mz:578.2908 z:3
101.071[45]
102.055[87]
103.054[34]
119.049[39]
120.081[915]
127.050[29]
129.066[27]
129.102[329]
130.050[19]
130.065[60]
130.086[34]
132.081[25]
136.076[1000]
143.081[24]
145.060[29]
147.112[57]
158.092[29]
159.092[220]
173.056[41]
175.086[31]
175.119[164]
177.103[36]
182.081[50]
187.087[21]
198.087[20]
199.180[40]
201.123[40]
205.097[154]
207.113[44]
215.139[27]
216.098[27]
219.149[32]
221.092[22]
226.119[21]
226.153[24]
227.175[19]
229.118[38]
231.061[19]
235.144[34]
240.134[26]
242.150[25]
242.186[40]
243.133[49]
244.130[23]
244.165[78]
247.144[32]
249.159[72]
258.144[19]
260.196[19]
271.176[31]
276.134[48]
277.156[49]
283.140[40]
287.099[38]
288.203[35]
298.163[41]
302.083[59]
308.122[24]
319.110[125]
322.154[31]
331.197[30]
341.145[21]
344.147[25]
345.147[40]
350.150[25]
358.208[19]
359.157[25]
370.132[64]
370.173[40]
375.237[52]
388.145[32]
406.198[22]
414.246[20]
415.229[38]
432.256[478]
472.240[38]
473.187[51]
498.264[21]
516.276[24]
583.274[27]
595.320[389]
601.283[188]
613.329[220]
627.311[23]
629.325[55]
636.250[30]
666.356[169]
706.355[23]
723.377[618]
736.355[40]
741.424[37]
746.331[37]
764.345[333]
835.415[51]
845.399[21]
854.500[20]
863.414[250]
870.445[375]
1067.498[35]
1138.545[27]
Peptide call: KN[Deamidated]DLEYVFGAYGSLR
Assignment confidence: 0.99
Chemical formula: C79H117N19O25
Share of listed intensity explained: 73%
Peak identities: 101.071 -> int. GA-CO, 102.055 -> Imm-E, 120.081 -> Imm-F, 127.050 -> int. GS-H2O, 129.066 -> int. GA, 136.076 -> Imm-Y, 145.060 -> int. GS, 158.092 -> y1-NH3, 175.119 -> y1, 177.103 -> int. FG-CO, 201.123 -> int. SL, 205.097 -> int. FG, 215.139 -> int. LE-CO, 219.149 -> int. VF-CO, 221.092 -> int. YG, 226.119 -> b2-H2O, 229.118 -> int. DL, 231.061 -> int. N[Deamidated]D, 240.134 -> int. GSL-H2O, 243.133 -> int. LE, 244.130 -> b2, 247.144 -> int. VF, 258.144 -> int. GSL, 271.176 -> y2-NH3, 276.134 -> int. FGA, 288.203 -> y2, 298.163 -> y5^2, 308.122 -> int. YGS, 341.145 -> b3-H2O, 344.147 -> int. N[Deamidated]DL, 358.208 -> y3-NH3, 359.157 -> b3, 375.237 -> y3, 406.198 -> int. LEY, 414.246 -> y4-H2O, 415.229 -> y4-NH3, 432.256 -> y4, 472.240 -> b4, 473.187 -> int. N[Deamidated]DLE, 583.274 -> b5-H2O, 595.320 -> y5, 601.283 -> b5, 666.356 -> y6, 706.355 -> y7-NH3, 723.377 -> y7, 736.355 -> a6, 746.331 -> b6-H2O, 764.345 -> b6, 835.415 -> a7, 845.399 -> b7-H2O, 863.414 -> b7, 870.445 -> y8, 1067.498 -> b9, 1138.545 -> b10

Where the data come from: The sample was prepared from Drosophila melanogaster. Peptides were produced with trypsin as the protease. The peptide ions were fragmented by HCD; the mass spectrometer was Q Exactive.